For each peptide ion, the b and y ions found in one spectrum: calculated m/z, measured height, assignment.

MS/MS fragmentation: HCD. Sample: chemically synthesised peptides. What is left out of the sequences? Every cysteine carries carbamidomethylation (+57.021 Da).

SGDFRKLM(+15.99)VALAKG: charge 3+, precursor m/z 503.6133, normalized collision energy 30
m/z 145.061, int 31, label b_2
m/z 204.134, int 84, label y_2
m/z 260.088, int 34, label b_3
m/z 275.171, int 30, label y_3
m/z 353.202, int 3, label y_7++
m/z 388.255, int 18, label y_4
m/z 402.722, int 24, label b_7++
m/z 409.744, int 8, label y_8++
m/z 459.293, int 36, label y_5
m/z 473.791, int 3, label y_9++
m/z 476.239, int 25, label b_8++
m/z 525.774, int 27, label b_9++
m/z 551.842, int 4, label y_10++
m/z 558.361, int 27, label y_6
m/z 561.292, int 100, label b_10++
m/z 563.257, int 9, label b_5
m/z 617.834, int 79, label b_11++
m/z 625.376, int 22, label y_11++
m/z 653.353, int 92, label b_12++
m/z 682.890, int 20, label y_12++
m/z 691.352, int 17, label b_6
m/z 705.396, int 9, label y_7
m/z 711.400, int 12, label y_13++
m/z 804.436, int 12, label b_7
m/z 818.480, int 11, label y_8
m/z 951.472, int 6, label b_8
m/z 1050.540, int 3, label b_9
m/z 1121.577, int 6, label b_10

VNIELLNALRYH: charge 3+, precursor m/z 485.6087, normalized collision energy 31
m/z 156.077, int 91, label y_1
m/z 214.119, int 93, label b_2
m/z 294.666, int 2, label y_4++
m/z 319.140, int 15, label y_2
m/z 327.203, int 6, label b_3
m/z 330.185, int 5, label y_5++
m/z 387.206, int 24, label y_6++
m/z 443.748, int 41, label y_7++
m/z 456.245, int 3, label b_4
m/z 475.241, int 23, label y_3
m/z 500.290, int 52, label y_8++
m/z 564.812, int 45, label y_9++
m/z 569.329, int 2, label b_5
m/z 588.325, int 33, label y_4
m/z 621.354, int 38, label y_10++
m/z 659.362, int 50, label y_5
m/z 678.375, int 22, label y_11++
m/z 773.405, int 100, label y_6
m/z 886.489, int 52, label y_7
m/z 999.573, int 26, label y_8
m/z 1128.616, int 18, label y_9

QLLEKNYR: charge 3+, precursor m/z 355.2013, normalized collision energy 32
m/z 175.119, int 44, label y_1
m/z 290.664, int 9, label y_4++
m/z 338.182, int 62, label y_2
m/z 355.234, int 16, label b_3
m/z 411.727, int 15, label y_6++
m/z 452.225, int 100, label y_3
m/z 580.320, int 59, label y_4
m/z 709.363, int 54, label y_5
m/z 822.447, int 7, label y_6

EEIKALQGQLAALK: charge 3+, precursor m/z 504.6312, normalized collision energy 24
m/z 147.113, int 10, label y_1
m/z 258.181, int 6, label y_5++
m/z 259.092, int 7, label b_2
m/z 260.197, int 9, label y_2
m/z 322.211, int 4, label y_6++
m/z 331.234, int 15, label y_3
m/z 350.721, int 6, label y_7++
m/z 402.271, int 51, label y_4
m/z 414.751, int 10, label y_8++
m/z 435.240, int 3, label b_8++
m/z 471.293, int 2, label y_9++
m/z 506.811, int 1, label y_10++
m/z 515.355, int 70, label y_5
m/z 570.859, int 30, label y_11++
m/z 627.401, int 37, label y_12++
m/z 643.414, int 17, label y_6
m/z 691.922, int 5, label y_13++
m/z 700.435, int 100, label y_7
m/z 812.451, int 6, label b_7
m/z 828.494, int 10, label y_8
m/z 869.473, int 1, label b_8
m/z 997.531, int 1, label b_9
m/z 1012.615, int 2, label y_10

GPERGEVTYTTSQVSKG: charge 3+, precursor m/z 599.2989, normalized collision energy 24
m/z 155.081, int 2, label b_2
m/z 204.134, int 19, label y_2
m/z 284.124, int 2, label b_3
m/z 291.166, int 27, label y_3
m/z 303.166, int 2, label y_6++
m/z 313.648, int 5, label b_6++
m/z 353.690, int 12, label y_7++
m/z 363.182, int 15, label b_7++
m/z 390.235, int 24, label y_4
m/z 404.214, int 19, label y_8++
m/z 413.706, int 48, label b_8++
m/z 440.225, int 8, label b_4
m/z 485.746, int 18, label y_9++
m/z 495.238, int 34, label b_9++
m/z 518.293, int 21, label y_5
m/z 536.269, int 6, label y_10++
m/z 545.762, int 38, label b_10++
m/z 596.286, int 6, label b_11++
m/z 605.325, int 64, label y_6
m/z 626.289, int 19, label b_6
m/z 703.831, int 11, label b_13++
m/z 706.373, int 90, label y_7
m/z 725.358, int 45, label b_7
m/z 753.365, int 11, label b_14++
m/z 796.881, int 8, label b_15++
m/z 807.421, int 100, label y_8
m/z 821.408, int 2, label y_15++
m/z 826.405, int 55, label b_8
m/z 970.484, int 34, label y_9
m/z 989.469, int 26, label b_9
m/z 1071.532, int 10, label y_10
m/z 1090.516, int 9, label b_10

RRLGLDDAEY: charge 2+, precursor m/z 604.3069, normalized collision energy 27
m/z 182.081, int 9, label y_1
m/z 298.703, int 2, label b_5++
m/z 311.124, int 1, label y_2
m/z 313.210, int 2, label b_2
m/z 356.217, int 83, label b_6++
m/z 413.730, int 100, label b_7++
m/z 449.249, int 5, label b_8++
m/z 513.770, int 28, label b_9++
m/z 596.399, int 1, label b_5
m/z 711.426, int 2, label b_6
m/z 826.453, int 2, label b_7
m/z 895.404, int 1, label y_8
m/z 1026.533, int 1, label b_9

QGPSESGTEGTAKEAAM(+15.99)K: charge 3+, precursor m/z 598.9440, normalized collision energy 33
m/z 147.113, int 16, label y_1
m/z 186.087, int 15, label b_2
m/z 283.140, int 4, label b_3
m/z 294.148, int 12, label y_2
m/z 347.184, int 5, label y_6++
m/z 365.185, int 7, label y_3
m/z 382.702, int 4, label y_7++
m/z 433.226, int 2, label y_8++
m/z 436.222, int 11, label y_4
m/z 461.737, int 17, label y_9++
m/z 499.215, int 2, label b_5
m/z 526.258, int 10, label y_10++
m/z 565.265, int 20, label y_5
m/z 576.782, int 12, label y_11++
m/z 586.247, int 2, label b_6
m/z 605.293, int 38, label y_12++
m/z 648.809, int 100, label y_13++
m/z 693.360, int 13, label y_6
m/z 713.330, int 30, label y_14++
m/z 756.846, int 36, label y_15++
m/z 764.397, int 16, label y_7
m/z 805.372, int 32, label y_16++
m/z 824.860, int 4, label b_17++
m/z 833.883, int 12, label y_17++
m/z 865.445, int 6, label y_8
m/z 922.466, int 21, label y_9
m/z 1051.509, int 8, label y_10
m/z 1102.465, int 1, label b_12
m/z 1209.578, int 2, label y_12

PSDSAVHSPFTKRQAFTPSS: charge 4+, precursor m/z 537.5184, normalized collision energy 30
m/z 106.050, int 47, label y_1
m/z 185.092, int 44, label b_2
m/z 193.082, int 10, label y_2
m/z 290.135, int 75, label y_3
m/z 300.119, int 13, label b_3
m/z 347.661, int 39, label b_7++
m/z 387.151, int 4, label b_4
m/z 391.182, int 55, label y_4
m/z 439.704, int 2, label b_9++
m/z 447.227, int 2, label y_8++
m/z 458.188, int 8, label b_5
m/z 470.909, int 2, label b_13+++
m/z 485.253, int 16, label y_13+++
m/z 513.238, int 5, label b_10++
m/z 557.257, int 13, label b_6
m/z 586.297, int 19, label b_16+++
m/z 587.641, int 2, label y_16+++
m/z 619.980, int 100, label b_17+++
m/z 635.333, int 2, label y_11++
m/z 652.331, int 10, label b_18+++
m/z 681.341, int 11, label b_19+++
m/z 683.859, int 5, label y_12++
m/z 684.004, int 3, label y_19+++
m/z 694.315, int 7, label b_7
m/z 705.860, int 3, label b_13++
m/z 727.375, int 6, label y_13++
m/z 781.348, int 6, label b_8
m/z 805.408, int 2, label b_15++
m/z 878.942, int 5, label b_16++
m/z 929.466, int 9, label b_17++

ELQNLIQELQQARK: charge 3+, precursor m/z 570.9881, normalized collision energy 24
m/z 243.134, int 6, label b_2
m/z 315.688, int 1, label y_5++
m/z 371.193, int 3, label b_3
m/z 372.230, int 2, label y_6++
m/z 374.251, int 1, label y_3
m/z 436.751, int 6, label y_7++
m/z 500.780, int 39, label y_8++
m/z 502.310, int 2, label y_4
m/z 557.322, int 85, label y_9++
m/z 598.320, int 2, label b_5
m/z 613.864, int 32, label y_10++
m/z 630.368, int 3, label y_5
m/z 670.886, int 100, label y_11++
m/z 734.915, int 63, label y_12++
m/z 743.452, int 1, label y_6
m/z 791.457, int 2, label y_13++
m/z 872.495, int 2, label y_7
m/z 1000.553, int 2, label y_8

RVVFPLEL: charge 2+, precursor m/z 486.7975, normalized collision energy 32
m/z 132.102, int 22, label y_1
m/z 251.660, int 1, label b_4++
m/z 261.145, int 3, label y_2
m/z 300.187, int 8, label b_5++
m/z 355.245, int 10, label b_3
m/z 471.281, int 2, label y_4
m/z 502.314, int 100, label b_4
m/z 599.366, int 4, label b_5
m/z 712.450, int 58, label b_6
m/z 841.493, int 31, label b_7